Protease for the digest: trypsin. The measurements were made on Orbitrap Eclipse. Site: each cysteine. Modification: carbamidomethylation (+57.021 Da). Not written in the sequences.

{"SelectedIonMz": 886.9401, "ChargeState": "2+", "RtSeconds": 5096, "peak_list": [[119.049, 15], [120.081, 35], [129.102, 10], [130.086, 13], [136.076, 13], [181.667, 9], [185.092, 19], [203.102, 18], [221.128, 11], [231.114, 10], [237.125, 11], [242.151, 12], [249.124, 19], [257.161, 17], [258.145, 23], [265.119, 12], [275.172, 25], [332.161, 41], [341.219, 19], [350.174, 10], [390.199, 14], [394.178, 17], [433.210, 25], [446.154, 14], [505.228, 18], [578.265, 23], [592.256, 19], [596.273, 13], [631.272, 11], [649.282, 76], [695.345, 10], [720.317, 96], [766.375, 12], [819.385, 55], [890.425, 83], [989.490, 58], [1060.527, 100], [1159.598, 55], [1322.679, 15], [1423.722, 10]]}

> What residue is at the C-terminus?
Lysine (K)

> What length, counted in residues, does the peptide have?
Its length is 17 residues.

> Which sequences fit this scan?
TTFTYVAVAVAGSDDQK, 0.99

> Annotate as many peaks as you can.
120.08  F immonium
129.10  y1-H2O
130.09  y1-NH3
136.08  Y immonium
185.09  b2-H2O
203.10  b2
221.13  TF-CO internal
231.11  TF-H2O internal
237.13  TY-CO internal
242.15  AVA internal
249.12  TF internal
257.16  y2-H2O
258.15  y2-NH3
265.12  TY internal
275.17  y2
332.16  b3-H2O
341.22  VAVA internal
350.17  b3
390.20  y3
433.21  b4-H2O
446.15  SDDQ internal
505.23  y4
592.26  y5
596.27  b5-H2O
631.27  y6-H2O
649.28  y6
695.35  b6-H2O
720.32  y7
766.38  b7-H2O
819.39  y8
890.43  y9
989.49  y10
1060.53  y11
1159.60  y12
1423.72  y14

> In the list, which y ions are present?
y2, y3, y4, y5, y6, y7, y8, y9, y10, y11, y12 and y14.